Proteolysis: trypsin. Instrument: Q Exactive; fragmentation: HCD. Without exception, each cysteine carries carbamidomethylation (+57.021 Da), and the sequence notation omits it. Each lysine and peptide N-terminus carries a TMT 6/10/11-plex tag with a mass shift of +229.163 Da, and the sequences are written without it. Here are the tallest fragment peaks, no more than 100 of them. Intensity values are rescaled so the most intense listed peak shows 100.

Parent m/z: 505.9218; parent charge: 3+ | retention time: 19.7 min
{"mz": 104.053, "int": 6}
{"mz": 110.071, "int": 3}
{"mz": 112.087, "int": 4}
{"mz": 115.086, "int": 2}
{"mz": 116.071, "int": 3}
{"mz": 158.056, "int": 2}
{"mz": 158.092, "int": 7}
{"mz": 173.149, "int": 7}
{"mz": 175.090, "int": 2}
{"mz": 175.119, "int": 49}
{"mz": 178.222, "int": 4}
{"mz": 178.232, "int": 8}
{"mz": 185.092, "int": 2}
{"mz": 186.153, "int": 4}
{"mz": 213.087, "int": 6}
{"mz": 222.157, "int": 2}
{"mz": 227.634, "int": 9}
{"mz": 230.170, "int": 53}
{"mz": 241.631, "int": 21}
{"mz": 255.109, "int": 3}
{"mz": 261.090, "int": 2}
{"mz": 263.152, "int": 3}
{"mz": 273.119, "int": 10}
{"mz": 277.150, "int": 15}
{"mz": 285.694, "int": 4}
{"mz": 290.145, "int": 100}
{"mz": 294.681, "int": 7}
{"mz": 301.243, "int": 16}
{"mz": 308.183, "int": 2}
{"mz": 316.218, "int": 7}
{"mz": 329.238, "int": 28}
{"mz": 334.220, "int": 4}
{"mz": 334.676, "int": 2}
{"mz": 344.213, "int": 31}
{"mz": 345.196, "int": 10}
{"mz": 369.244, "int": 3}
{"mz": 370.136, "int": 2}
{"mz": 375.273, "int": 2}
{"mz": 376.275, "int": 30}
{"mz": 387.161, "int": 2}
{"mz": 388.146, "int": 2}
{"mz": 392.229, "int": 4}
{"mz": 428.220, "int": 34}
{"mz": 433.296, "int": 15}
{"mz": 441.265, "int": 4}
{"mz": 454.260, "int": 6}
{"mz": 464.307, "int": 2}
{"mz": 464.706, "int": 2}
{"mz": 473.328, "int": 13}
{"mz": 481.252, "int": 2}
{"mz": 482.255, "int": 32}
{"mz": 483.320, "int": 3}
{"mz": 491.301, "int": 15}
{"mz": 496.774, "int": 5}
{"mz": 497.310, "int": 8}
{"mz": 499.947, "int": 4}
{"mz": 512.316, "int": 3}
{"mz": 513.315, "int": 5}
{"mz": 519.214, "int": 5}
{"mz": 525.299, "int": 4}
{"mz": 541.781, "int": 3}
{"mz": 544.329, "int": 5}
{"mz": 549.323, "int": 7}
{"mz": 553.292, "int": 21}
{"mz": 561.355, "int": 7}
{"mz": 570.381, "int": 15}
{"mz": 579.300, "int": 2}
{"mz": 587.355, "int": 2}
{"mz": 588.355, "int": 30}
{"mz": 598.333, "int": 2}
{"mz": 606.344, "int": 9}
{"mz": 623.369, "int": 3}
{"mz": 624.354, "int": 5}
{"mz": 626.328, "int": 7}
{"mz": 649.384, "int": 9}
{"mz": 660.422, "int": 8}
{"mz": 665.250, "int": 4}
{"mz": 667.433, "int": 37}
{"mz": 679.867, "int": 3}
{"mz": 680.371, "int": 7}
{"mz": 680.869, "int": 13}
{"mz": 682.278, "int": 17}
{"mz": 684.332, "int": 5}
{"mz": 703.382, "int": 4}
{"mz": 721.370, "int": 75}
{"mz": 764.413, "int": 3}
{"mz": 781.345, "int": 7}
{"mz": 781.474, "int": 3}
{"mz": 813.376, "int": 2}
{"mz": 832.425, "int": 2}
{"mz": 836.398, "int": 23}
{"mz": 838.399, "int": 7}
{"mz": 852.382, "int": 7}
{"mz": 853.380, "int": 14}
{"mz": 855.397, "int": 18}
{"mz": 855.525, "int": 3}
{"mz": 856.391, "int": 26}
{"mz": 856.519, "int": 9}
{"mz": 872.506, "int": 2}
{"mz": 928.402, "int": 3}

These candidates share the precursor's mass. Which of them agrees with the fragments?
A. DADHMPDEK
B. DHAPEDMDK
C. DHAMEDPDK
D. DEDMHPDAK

Which one? C, DHAMEDPDK.

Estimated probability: 0.99
Assignments: 230.170 = whole tag, 482.255 = b2, 588.355 = y3, 376.275 = y1, 553.292 = b3, 241.631 = b2(2+), 277.150 = b3(2+), 491.301 = y2, 345.196 = b1, 294.681 = y3(2+), 454.260 = a2, 104.053 = Imm-M, 684.332 = b4, 525.299 = a3, 703.382 = y4, 928.402 = b6, 110.071 = Imm-H, 813.376 = b5, 832.425 = y5, 464.706 = b6(2+)
Likely co-fragmented peptide: VYGGDDR (2+, m/z 505.76): 175.119 = y1, 290.145 = y2, 519.214 = y5, 549.323 = b3, 606.344 = b4, 682.278 = y6, 721.370 = b5, 836.398 = b6